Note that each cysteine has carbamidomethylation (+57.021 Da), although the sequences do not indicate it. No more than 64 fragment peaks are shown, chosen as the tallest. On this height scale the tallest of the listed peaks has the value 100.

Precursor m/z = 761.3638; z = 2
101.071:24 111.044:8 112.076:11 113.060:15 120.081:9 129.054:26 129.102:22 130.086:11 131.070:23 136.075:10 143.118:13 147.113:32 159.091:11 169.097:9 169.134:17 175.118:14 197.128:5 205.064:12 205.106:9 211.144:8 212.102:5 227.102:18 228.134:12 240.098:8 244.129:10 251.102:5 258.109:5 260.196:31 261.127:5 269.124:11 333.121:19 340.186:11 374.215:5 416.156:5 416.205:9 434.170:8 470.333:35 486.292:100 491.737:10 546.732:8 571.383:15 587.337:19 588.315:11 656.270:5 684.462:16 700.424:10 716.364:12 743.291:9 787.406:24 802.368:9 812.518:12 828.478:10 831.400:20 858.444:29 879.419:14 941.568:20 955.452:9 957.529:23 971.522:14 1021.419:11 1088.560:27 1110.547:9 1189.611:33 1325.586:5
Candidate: M(ox)GQTMEQLTPELK (90%)
Formula: C63H108N16O23S2; Mass error: -5.5 ppm; Bonds covered: 10 of 12; Protein match: Apolipoprotein B-100 (APOB, P04114); Protein positions: 495-507; Measured neutral mass: 1520.713 Da; Residues the ladder does not order: M1-G2, P10-E11
Peak labels: y1 = 147.113, y2 = 260.196, y4 = 486.292, y5 = 587.337, y6 = 700.424, y7 = 828.478, y8 = 957.529, y9 = 1088.560, y10 = 1189.611, b2 = 205.064, b3 = 333.121, b4 = 434.170, y1-H2O = 129.102, y1-NH3 = 130.086, b3-CH4SO = 269.124, b4-H2O = 416.156, internal-PEL = 340.186, imm Q = 101.071

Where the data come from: Sampled organism(s): Homo sapiens. The study compares the proteome of high density lipoprotein (HDL) particles from patients with chronic heart failure (NYHA class IIIb) with that from healthy controls, asking how HDL composition relates to its impaired vascular function. HDL from 5 controls and 5 patients was analysed by two-dimensional LC-MS/MS, with each sample split into 7 strong cation exchange salt-step fractions. The sample: material: high density lipoprotein (HDL) particles; clinical group: chronic heart failure, NYHA class IIIb; fraction: SCX salt step 10 mM; method: 2D SCX/RP LC-MS/MS, Q Exactive. Note that fragmentation was by HCD.